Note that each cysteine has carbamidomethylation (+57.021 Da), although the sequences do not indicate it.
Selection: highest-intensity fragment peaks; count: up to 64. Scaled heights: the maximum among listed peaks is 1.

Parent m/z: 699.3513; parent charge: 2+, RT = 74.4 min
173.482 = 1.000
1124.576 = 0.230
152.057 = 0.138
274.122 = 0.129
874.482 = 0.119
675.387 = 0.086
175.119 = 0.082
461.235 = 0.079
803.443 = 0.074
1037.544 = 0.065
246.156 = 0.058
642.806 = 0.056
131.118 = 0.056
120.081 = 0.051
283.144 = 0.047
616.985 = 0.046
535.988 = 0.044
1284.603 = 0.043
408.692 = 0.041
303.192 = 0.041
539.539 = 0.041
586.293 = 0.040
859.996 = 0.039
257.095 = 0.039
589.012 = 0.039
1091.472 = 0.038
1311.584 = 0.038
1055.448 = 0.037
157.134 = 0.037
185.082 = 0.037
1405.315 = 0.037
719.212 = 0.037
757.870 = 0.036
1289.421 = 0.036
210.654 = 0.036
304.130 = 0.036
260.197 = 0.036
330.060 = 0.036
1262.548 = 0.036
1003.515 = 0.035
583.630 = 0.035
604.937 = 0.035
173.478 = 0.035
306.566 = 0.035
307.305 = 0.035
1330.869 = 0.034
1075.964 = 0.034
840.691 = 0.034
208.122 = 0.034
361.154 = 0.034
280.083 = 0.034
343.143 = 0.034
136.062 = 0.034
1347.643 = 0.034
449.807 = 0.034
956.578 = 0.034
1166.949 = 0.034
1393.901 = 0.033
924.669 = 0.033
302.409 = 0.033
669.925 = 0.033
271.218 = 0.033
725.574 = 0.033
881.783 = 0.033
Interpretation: ICSYAQGMNIIK
Confidence: confident
Runners-up: none
Modified residues: only the fixed ones
Chemical formula: C60H100N16O18S2
Monoisotopic mass: 1396.6843 Da
Explained intensity: 22%
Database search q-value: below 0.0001
Ion assignments: y_2 at 260.197, b_2 at 274.122, b_3-H2O at 343.143, b_3 at 361.154, y_11++ at 642.806, y_6 at 675.387, y_7 at 803.443, y_8 at 874.482, y_9 at 1037.544, y_10 at 1124.576, y_11 at 1284.603

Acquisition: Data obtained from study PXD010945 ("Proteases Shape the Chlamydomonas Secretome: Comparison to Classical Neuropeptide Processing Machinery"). Taxonomy: Chlamydomonas reinhardtii. Recorded for this sample: material: soluble secretome of mating gametes; extract: SDS-PAGE gel slice, tryptic digest. The peptides come from proteins digested with trypsin. Recorded with HCD fragmentation (instrument: Orbitrap Fusion).